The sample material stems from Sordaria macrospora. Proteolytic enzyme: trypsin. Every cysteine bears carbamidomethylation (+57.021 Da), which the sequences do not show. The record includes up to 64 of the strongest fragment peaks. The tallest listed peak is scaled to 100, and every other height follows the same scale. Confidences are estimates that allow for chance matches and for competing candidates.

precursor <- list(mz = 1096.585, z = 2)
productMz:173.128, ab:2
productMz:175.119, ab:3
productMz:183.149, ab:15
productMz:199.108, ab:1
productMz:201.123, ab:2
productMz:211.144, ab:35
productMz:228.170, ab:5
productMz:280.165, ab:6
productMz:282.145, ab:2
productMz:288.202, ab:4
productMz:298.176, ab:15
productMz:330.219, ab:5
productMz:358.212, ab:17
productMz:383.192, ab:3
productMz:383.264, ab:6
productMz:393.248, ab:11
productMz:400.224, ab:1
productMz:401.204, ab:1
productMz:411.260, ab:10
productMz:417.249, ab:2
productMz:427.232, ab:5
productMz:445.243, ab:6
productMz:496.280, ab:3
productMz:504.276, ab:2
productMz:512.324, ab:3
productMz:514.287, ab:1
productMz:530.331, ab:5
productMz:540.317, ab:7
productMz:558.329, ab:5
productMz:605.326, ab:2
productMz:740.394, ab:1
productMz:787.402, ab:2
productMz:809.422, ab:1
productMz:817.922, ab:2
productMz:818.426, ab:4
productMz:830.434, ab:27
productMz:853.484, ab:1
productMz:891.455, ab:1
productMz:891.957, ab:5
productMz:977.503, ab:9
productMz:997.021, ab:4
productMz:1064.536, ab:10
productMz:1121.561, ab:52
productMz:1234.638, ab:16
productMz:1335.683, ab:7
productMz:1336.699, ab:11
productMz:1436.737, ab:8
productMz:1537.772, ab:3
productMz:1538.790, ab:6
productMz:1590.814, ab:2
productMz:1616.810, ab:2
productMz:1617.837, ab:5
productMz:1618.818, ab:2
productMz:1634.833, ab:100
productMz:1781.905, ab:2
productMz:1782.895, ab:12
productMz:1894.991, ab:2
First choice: SLPLFPTTTIGSFPQTSEIR (99%)
Mods: none
Elemental formula: C100H158N24O31
Calculated monoisotopic mass: 2191.1525 Da
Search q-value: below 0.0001
Neutral mass: 2191.155 Da
Specificity: one end was not made by the enzyme
Fragment annotation: 173.128 [a2] | 175.119 [y1] | 183.149 [int. LP-CO] | 199.108 [int. PT] | 201.123 [b2] | 211.144 [int. LP] | 280.165 [b3-H2O] | 288.202 [y2] | 298.176 [b3] | 358.212 [int. PLF] | 383.264 [a4] | 393.248 [b4-H2O] | 401.204 [int. PTTT] | 411.260 [b4] | 417.249 [y3] | 504.276 [y4] | 514.287 [int. PTTTI] | 530.331 [a5] | 540.317 [b5-H2O] | 558.329 [b5] | 605.326 [y5] | 817.922 [y15++] | 830.434 [y7] | 891.455 [y16++] | 977.503 [y8] | 1064.536 [y9] | 1121.561 [y10] | 1234.638 [y11] | 1335.683 [y12] | 1436.737 [y13] | 1537.772 [y14] | 1634.833 [y15] | 1781.905 [y16] | 1894.991 [y17]